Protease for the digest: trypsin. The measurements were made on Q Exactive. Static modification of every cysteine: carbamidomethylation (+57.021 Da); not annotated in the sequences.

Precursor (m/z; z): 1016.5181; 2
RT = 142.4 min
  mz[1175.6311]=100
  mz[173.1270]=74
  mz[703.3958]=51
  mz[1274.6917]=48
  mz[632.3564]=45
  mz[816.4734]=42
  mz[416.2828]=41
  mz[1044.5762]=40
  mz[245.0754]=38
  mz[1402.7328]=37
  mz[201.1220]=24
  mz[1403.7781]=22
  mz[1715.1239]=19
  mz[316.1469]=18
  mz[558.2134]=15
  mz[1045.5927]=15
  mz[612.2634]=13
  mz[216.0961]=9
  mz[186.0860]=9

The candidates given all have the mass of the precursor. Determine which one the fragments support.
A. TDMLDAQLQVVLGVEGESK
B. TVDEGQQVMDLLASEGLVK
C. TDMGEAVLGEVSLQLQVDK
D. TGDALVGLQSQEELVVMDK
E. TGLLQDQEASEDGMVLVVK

Option: B; peptide: TVDEGQQVMDLLASEGLVK. Count of matched b and y ions: 0 for A, 9 for B, 0 for C, 0 for D and 0 for E.

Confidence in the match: confident
Peaks accounted for:
416.2828	y4
632.3564	y6
703.3958	y7
816.4734	y8
1044.5762	y10
1175.6311	y11
1274.6917	y12
1402.7328	y13
201.1220	b2
316.1469	b3
612.2634	b6-18
173.1270	a2
186.0860	int GQ
245.0754	int DE